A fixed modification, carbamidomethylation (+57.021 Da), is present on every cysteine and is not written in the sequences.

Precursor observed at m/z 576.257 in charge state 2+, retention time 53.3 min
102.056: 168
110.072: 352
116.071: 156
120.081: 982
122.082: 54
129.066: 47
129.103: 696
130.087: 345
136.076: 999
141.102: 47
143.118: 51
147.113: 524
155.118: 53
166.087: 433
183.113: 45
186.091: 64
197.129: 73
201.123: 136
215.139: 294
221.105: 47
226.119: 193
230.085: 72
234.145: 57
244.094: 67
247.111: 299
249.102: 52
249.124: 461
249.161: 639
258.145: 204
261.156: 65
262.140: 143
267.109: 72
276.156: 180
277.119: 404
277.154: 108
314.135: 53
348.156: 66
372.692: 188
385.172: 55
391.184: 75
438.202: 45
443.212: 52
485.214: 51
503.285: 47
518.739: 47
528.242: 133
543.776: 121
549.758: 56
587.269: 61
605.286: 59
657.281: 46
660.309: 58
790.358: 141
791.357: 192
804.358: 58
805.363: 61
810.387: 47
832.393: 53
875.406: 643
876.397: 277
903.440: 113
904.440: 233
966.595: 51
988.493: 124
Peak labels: immonium F (120.081), y1-H2O (129.103), y1 (147.113), a2 (249.124), b2 (277.119), immonium H (110.072), y1-NH3 (130.087), immonium E (102.056), y2 (262.140), y4 (528.242), y3 (391.184), b3 (348.156), y6 (804.358), internal-AFEH (485.214), y5 (657.281), y7++ (438.202)
Peptide candidates:
1) FEAFEHEN[Deamidated]K | 99%
Modified residues: deamidation on N8; Calculated mass: 1150.4931 Da; Explained intensity: 39%; Bond coverage: 7 of 8; From protein: Vacuolar protein sorting-associated protein 29 (VPS29, Q9UBQ0); Species: Homo sapiens; Measured neutral mass: 1150.499 Da

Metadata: The biological source of the sample is Homo sapiens. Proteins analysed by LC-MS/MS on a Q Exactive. Recorded for this sample: method: Q Exactive, LC-MS/MS. Protein cleavage by trypsin. Fragmentation technique: HCD.